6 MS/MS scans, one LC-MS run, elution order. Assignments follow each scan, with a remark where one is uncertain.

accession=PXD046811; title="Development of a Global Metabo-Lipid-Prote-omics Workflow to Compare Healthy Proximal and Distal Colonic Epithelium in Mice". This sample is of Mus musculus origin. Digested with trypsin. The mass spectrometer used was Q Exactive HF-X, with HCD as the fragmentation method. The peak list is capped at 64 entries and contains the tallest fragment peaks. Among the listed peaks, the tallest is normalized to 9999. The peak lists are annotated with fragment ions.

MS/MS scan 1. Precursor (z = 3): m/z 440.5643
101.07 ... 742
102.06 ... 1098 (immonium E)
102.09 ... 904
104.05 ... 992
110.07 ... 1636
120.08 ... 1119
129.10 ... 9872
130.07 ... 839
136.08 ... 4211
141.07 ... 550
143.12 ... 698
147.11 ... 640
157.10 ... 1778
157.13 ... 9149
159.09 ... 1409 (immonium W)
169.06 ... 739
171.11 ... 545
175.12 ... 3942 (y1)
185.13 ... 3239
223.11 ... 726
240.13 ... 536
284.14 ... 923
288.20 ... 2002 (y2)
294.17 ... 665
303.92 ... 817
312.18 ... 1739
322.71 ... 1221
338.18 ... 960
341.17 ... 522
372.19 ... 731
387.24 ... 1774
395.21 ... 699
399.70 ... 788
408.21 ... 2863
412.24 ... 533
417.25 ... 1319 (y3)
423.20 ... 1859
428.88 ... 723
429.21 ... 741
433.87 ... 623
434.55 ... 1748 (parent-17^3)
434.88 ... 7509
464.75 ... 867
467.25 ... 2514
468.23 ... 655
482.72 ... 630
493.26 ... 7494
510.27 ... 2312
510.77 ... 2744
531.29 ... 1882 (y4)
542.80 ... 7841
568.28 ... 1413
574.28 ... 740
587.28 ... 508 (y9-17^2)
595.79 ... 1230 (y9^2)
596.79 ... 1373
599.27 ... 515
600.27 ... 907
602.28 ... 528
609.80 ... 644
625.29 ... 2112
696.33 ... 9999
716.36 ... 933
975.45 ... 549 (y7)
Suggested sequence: KSKEEWNEIR via the M+1 peak
Posterior probability: 0.90
Could also be: none
Modifications: none; Matched intensity: 13%; Backbone bonds with an ion: 6 of 9; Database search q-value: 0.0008; Observed mass: 1318.671 Da (M+1 peak); Stretches of unproven order: S2-K3, E4-W6

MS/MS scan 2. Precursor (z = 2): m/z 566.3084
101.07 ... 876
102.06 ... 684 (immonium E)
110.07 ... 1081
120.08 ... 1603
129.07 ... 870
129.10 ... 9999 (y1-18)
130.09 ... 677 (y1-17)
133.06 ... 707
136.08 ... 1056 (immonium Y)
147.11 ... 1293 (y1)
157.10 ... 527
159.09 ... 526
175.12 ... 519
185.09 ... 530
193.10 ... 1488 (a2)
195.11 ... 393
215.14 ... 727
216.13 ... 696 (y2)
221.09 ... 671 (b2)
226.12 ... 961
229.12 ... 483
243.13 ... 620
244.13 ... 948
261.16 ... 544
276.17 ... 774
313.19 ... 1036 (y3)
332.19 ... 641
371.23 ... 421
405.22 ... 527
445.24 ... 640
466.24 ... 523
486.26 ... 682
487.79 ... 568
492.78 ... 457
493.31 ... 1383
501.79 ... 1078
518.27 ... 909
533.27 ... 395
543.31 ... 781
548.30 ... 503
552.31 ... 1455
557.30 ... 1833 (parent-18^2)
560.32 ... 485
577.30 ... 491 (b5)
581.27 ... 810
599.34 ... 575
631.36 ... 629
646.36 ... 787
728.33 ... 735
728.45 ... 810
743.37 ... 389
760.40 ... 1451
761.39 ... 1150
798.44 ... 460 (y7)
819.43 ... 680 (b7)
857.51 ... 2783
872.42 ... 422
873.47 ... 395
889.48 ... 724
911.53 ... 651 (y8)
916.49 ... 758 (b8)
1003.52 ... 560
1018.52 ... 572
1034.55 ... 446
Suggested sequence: GYLDKLEPS[Dehydrated]K
Posterior probability: 0.90
Could also be: none
Modifications: dehydration on S9; Matched intensity: 38%; Backbone bonds with an ion: 6 of 9; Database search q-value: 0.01; Observed mass: 1130.602 Da; Stretches of unproven order: G1-Y2, D4-K5, L6-E7

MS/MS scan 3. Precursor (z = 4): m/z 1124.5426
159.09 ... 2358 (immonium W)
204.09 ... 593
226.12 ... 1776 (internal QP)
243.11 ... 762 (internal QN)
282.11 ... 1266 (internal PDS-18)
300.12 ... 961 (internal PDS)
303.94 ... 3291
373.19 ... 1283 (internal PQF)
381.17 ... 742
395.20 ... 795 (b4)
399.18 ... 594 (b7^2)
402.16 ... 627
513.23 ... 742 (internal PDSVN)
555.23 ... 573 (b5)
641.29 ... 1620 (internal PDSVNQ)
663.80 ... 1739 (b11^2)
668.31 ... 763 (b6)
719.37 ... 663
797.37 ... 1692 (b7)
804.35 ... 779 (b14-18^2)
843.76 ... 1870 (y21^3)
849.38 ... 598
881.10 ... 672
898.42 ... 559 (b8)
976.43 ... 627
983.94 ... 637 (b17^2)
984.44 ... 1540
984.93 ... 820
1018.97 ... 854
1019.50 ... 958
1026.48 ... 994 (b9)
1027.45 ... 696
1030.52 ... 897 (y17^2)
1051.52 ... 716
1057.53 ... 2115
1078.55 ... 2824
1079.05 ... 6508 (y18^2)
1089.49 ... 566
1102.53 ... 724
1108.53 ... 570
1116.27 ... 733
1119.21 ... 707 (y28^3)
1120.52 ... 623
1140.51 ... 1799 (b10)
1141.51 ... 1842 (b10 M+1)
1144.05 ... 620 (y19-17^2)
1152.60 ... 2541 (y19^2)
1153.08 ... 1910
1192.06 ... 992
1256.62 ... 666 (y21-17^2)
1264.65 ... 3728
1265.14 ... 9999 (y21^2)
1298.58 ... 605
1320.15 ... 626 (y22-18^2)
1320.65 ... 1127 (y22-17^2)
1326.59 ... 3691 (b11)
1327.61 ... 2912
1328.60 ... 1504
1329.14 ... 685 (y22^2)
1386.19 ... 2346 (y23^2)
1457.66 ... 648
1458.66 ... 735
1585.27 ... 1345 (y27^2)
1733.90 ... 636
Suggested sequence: HSGLC[Carbamidomethyl]LETQNWPDSVNQPQFPPALLRPGEEYN[Deamidated]HTTWFK
Posterior probability: 0.65
Could also be: anything else (0.35)
Observed mass: 4494.141 Da

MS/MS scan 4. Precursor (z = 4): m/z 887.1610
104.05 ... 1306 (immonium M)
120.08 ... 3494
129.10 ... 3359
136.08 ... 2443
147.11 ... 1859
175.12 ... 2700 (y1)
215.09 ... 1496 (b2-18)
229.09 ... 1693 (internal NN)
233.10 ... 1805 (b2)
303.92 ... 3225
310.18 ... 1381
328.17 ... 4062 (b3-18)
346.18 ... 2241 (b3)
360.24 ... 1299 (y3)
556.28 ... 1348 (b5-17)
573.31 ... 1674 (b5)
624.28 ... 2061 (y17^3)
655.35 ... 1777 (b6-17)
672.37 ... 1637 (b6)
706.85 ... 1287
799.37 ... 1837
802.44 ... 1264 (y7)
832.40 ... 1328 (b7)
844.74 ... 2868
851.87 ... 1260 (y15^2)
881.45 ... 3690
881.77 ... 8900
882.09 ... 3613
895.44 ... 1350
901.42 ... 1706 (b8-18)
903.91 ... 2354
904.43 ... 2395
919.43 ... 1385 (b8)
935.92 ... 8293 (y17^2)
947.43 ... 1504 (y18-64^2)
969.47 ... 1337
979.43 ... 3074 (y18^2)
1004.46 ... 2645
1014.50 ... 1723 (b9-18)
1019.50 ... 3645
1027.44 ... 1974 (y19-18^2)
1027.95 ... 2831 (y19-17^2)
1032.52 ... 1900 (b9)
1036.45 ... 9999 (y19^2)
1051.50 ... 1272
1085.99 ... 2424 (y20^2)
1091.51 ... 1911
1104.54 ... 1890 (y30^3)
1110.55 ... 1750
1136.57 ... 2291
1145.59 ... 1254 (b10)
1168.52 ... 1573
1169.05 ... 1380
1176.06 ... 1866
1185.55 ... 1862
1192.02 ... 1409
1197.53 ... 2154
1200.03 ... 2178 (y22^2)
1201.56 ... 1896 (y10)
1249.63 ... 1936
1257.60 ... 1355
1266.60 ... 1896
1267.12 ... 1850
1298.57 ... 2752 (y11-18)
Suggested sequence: MTLLNVC[Carbamidomethyl]SLINNVNSPAEEAGDM[Oxidation]HDDDLVGKR via the M+2 peak
Posterior probability: 0.50
Could also be: MTLLNVC[Carbamidomethyl]SLIN[Deamidated]NVNSPAEEAGDM[Oxidation]HDDDLVGKR via the M+1 peak (0.20); MTLLNVC[Carbamidomethyl]SLINN[Deamidated]VNSPAEEAGDM[Oxidation]HDDDLVGKR via the M+1 peak (0.20)
Observed mass: 3544.615 Da (M+2 peak)

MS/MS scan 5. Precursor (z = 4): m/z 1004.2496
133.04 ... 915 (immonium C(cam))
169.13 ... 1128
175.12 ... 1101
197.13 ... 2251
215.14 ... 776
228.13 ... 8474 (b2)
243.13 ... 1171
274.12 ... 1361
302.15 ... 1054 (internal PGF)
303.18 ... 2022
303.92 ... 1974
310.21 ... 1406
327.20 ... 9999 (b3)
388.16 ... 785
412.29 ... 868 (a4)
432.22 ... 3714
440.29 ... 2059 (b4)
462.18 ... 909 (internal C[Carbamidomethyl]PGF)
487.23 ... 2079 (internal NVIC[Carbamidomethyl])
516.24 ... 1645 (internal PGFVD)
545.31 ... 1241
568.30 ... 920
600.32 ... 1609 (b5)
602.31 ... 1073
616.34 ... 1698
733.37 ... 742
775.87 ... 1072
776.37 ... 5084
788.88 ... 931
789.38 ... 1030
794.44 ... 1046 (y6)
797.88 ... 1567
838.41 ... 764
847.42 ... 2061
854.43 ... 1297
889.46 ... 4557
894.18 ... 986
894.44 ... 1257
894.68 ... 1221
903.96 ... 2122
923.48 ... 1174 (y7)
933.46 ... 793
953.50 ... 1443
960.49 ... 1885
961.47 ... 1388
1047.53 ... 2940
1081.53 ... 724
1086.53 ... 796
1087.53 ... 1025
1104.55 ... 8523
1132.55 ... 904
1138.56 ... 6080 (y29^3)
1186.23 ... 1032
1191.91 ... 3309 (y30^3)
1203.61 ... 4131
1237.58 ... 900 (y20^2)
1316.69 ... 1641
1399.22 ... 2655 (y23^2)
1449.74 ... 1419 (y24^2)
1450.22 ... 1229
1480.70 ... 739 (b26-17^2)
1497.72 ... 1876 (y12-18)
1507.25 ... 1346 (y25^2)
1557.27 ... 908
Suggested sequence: LNVIC[Carbamidomethyl]PGFVDTPILESIEKEENMGQYIEYKDQIK via the M+1 peak
Posterior probability: 0.45
Could also be: LNVIC[Carbamidomethyl]PGFVDTPILESIEKEEN[Deamidated]MGQYIEYKDQIK (0.35); LNVIC[Carbamidomethyl]PGFVDTPILESIEKEENMGQ[Deamidated]YIEYKDQIK (0.10)
Observed mass: 4012.969 Da (M+1 peak)

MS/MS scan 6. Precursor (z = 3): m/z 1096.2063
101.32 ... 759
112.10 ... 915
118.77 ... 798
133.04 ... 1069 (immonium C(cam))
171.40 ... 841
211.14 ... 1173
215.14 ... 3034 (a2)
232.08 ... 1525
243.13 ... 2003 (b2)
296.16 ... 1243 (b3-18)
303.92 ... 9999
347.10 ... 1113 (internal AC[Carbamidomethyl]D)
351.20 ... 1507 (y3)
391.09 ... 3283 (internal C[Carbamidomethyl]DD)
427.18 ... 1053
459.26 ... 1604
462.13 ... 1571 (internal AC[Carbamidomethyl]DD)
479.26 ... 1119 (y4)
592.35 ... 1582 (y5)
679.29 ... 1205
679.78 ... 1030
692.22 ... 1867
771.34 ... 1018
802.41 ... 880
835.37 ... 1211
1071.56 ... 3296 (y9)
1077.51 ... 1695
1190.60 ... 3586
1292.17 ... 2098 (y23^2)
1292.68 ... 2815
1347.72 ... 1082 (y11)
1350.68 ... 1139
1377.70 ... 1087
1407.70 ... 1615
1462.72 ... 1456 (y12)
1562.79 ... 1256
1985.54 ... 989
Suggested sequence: ELAC[Carbamidomethyl]DDPEAEQVALLAVDYLN[Deamidated]NHLLQGFK
Posterior probability: 0.45
Could also be: ELAC[Carbamidomethyl]DDPEAEQVALLAVDYLNN[Deamidated]HLLQGFK (0.45); anything else (0.10)
Observed mass: 3285.597 Da